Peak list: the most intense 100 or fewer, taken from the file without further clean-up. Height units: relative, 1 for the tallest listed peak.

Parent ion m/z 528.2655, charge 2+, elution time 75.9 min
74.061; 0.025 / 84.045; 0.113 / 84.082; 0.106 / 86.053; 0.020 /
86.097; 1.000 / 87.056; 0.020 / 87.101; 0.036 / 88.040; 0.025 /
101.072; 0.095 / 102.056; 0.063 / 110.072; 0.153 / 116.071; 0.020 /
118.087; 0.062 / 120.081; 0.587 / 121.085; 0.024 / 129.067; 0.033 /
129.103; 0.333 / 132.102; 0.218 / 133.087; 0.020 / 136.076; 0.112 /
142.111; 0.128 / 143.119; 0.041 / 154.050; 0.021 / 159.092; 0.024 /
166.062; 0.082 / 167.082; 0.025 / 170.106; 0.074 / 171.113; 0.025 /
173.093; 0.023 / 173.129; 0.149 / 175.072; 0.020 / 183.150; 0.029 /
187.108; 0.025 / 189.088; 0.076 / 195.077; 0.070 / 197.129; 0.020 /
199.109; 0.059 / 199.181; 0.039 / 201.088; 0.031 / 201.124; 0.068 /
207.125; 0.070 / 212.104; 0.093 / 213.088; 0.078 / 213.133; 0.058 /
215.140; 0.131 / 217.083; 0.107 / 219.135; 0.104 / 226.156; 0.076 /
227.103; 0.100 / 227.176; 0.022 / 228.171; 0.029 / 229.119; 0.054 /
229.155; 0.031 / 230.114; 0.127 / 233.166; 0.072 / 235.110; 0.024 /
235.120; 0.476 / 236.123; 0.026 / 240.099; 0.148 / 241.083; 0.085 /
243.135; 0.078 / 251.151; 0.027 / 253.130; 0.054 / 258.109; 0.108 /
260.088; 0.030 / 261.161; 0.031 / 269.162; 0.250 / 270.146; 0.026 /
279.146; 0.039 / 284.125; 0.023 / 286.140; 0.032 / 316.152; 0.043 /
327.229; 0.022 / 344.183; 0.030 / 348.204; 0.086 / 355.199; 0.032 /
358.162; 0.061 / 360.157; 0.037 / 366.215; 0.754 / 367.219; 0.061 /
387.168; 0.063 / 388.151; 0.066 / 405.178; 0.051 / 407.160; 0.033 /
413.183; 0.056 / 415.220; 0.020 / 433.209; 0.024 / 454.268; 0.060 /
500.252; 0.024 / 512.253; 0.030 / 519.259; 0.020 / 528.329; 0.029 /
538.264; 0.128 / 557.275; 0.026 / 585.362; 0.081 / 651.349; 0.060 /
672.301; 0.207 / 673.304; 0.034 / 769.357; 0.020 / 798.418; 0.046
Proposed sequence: QEFLGDPHL
Confidence in the match: 0.99
PTMs: none
Error: +7.7 ppm
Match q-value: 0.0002
Protein: Gamma-tubulin complex component 4 (TUBGCP4, Q9UGJ1)
Location: 109-117
Residues whose order the peaks leave open: Q1-E2, G5-D6
Labelled peaks:
- immonium L/I, 86.097
- y3, 366.215
- immonium F, 120.081
- internal-PH, 235.120
- y2, 269.162
- y1, 132.102
- b6-H2O, 672.301
- immonium H, 110.072
- b2-H2O, 240.099
- y5, 538.264
- a2, 230.114
- immonium E-H2O, 84.045
- b2, 258.109
- a1, 101.072
- y3-H2O, 348.204
- b2-NH3, 241.083
- internal-DP, 213.088
- internal-FL-CO, 233.166
- internal-PH-CO, 207.125
- b3-NH3, 388.151
- b3-H2O, 387.168
- immonium E, 102.056
- y3 M+1, 367.219
- y6, 651.349
- b3, 405.178
- y7, 798.418
- internal-LG-CO, 143.119
- immonium L/I M+1, 87.101
- b6-H2O M+1, 673.304
- internal-LGD, 286.140
- internal-FL, 261.161
- y2-H2O, 251.151
- b5-H2O, 557.275
- internal-PH M+1, 236.123
- immonium D, 88.040
- internal-LG, 171.113
- immonium F M+1, 121.085
- b4-H2O, 500.252
- internal-FLGD, 433.209
- precursor-H2O++, 519.259
- b7-H2O, 769.357

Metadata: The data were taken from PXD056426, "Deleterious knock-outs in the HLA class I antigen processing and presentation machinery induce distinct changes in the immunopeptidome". Sampled organism(s): Homo sapiens. Conditions of this sample: strain: HAP1; material: cultured cells; extract: HLA class I immunopeptides (W6/32 immunoprecipitation). The analysis was done without digesting the sample with a protease. Spectra from Q Exactive HF, fragmentation method HCD.